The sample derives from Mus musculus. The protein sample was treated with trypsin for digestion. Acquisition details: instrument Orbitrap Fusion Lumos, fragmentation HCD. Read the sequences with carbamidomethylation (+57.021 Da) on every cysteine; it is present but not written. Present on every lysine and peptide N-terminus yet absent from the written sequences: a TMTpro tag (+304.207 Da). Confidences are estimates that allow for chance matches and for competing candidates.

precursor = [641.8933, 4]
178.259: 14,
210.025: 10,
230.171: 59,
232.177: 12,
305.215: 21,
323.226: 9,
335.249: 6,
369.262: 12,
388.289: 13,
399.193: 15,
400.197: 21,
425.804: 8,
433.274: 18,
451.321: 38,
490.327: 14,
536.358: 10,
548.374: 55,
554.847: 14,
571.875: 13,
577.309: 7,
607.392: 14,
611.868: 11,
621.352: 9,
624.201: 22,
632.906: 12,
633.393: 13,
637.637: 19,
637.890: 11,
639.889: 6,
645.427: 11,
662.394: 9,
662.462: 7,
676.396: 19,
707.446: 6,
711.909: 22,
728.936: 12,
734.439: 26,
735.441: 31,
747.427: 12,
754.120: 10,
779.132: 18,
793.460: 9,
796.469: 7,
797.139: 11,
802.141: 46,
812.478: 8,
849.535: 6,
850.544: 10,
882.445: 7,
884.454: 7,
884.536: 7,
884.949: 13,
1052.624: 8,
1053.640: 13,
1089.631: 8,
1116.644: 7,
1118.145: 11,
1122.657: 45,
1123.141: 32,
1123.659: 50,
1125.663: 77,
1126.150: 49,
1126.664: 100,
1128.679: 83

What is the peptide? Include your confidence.
KLEENEAASTKK - firm

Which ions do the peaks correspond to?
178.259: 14 n/a,
210.025: 10 n/a,
230.171: 59 n/a,
232.177: 12 n/a,
305.215: 21 tag ion,
323.226: 9 n/a,
335.249: 6 n/a,
369.262: 12 b1^2,
388.289: 13 n/a,
399.193: 15 n/a,
400.197: 21 n/a,
425.804: 8 b2^2,
433.274: 18 n/a,
451.321: 38 y1,
490.327: 14 b3^2,
536.358: 10 y4^2,
548.374: 55 n/a,
554.847: 14 b4^2,
571.875: 13 y5^2,
577.309: 7 n/a,
607.392: 14 y6^2,
611.868: 11 b5^2,
621.352: 9 n/a,
624.201: 22 n/a,
632.906: 12 n/a,
633.393: 13 n/a,
637.637: 19 prec-NH3^4,
637.890: 11 prec-NH3^4 M+1,
639.889: 6 n/a,
645.427: 11 n/a,
662.394: 9 n/a,
662.462: 7 n/a,
676.396: 19 b6^2,
707.446: 6 n/a,
711.909: 22 b7^2,
728.936: 12 y8^2,
734.439: 26 n/a,
735.441: 31 n/a,
747.427: 12 b8^2,
754.120: 10 n/a,
779.132: 18 n/a,
793.460: 9 y9^2,
796.469: 7 n/a,
797.139: 11 n/a,
802.141: 46 n/a,
812.478: 8 n/a,
849.535: 6 n/a,
850.544: 10 n/a,
882.445: 7 n/a,
884.454: 7 n/a,
884.536: 7 n/a,
884.949: 13 n/a,
1052.624: 8 n/a,
1053.640: 13 n/a,
1089.631: 8 n/a,
1116.644: 7 n/a,
1118.145: 11 n/a,
1122.657: 45 n/a,
1123.141: 32 n/a,
1123.659: 50 n/a,
1125.663: 77 n/a,
1126.150: 49 n/a,
1126.664: 100 n/a,
1128.679: 83 n/a

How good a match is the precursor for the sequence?
Calc. m/z 641.8905, error +4.4 ppm.

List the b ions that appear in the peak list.
b1, b2, b3, b4, b5, b6, b7 and b8.